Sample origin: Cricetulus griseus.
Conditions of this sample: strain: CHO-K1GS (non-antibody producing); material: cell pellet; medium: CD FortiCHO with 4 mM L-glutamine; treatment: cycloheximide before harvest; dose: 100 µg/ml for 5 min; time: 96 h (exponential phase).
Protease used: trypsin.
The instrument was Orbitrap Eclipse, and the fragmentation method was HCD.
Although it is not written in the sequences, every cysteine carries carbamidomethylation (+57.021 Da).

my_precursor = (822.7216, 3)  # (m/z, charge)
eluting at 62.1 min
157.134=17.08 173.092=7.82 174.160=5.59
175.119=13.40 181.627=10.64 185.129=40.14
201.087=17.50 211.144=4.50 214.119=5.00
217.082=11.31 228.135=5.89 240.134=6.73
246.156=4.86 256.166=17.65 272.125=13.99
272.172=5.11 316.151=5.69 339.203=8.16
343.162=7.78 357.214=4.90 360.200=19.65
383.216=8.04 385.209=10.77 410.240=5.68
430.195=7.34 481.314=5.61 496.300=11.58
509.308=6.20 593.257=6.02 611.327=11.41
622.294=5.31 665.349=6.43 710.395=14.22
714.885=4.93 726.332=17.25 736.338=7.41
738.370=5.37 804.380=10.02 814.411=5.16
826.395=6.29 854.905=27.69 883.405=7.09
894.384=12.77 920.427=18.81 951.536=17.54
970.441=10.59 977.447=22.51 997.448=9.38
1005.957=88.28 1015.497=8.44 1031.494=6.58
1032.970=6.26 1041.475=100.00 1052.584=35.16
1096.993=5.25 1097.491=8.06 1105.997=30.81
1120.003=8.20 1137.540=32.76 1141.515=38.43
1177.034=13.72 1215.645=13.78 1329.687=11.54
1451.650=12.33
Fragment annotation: 175.12 is y1 +R; 360.20 is y3 +AN; 622.29 is y5 +FD; 736.34 is y6 +N; 883.41 is y7 +F; 970.44 is y8 +S; 1041.48 is y9 +A; 1451.65 is y13; 726.33 is y13^2; 804.38 is y14^2 +R; 854.91 is y15^2 +T; 920.43 is y16^2 +M; 977.45 is y17^2 +N; 1005.96 is y18^2 +G; 1106.00 is y20^2 +EA; 1141.52 is y21^2 +A; 1177.03 is y22^2 +A; 185.13 is b2 +LA; 256.17 is b3 +A; 385.21 is b4 +E; 1015.50 is b10; 997.45 is y18-17^2; 1032.97 is y19-17^2; 1096.99 is y20-18^2; 1097.49 is y20-17^2; 157.13 is a2; 357.21 is a4; 173.09 is AE-28 internal; 201.09 is AE internal; 217.08 is TD internal; 272.13 is AAE internal; 343.16 is AAEA internal
Best match: LAAEAGNMTRPPTDASFNFDANR [secure, 99%]
PTMs: none; Formula: C104H160N32O36S; Theoretical neutral mass: 2465.1394 Da; Precursor error: +1.5 ppm; Intensity explained: 67%; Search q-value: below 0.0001